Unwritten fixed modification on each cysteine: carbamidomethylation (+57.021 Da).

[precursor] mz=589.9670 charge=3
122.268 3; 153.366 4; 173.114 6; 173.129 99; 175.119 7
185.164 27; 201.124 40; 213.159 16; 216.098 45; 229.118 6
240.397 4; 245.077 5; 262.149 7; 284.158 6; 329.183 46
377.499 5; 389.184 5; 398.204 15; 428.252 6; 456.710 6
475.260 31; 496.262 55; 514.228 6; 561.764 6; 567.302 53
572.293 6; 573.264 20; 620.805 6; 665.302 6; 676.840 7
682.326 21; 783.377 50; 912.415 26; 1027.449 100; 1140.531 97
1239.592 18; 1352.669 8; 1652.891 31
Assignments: y1 +R (175.119); b8 (912.415); b8^2 (456.710); b10 +VE (1140.531); b11 +V (1239.592); b12 +L (1352.669); b12^2 (676.840); b10-H2O^2 (561.764)
Call: NSPMPTFHVEVLSPGR - 85%
Modified residues: none
Theoretical neutral mass: 1766.8774 Da
Cleavages seen: 5 of 15
Order taken from the database: N1-H8, V9-E10, S13-G15

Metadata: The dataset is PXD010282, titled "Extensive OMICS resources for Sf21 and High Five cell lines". Species listed for the study: Spodoptera frugiperda and Trichoplusia ni. The sample: strain: High Five; material: cells; extract: tryptic peptides, high pH reversed-phase prefractionated; method: MaxQuant Andromeda peak list, HCD FTMS. Enzyme: trypsin. Where isotope peaks gave a fragment's charge, it was converted to its singly charged m/z.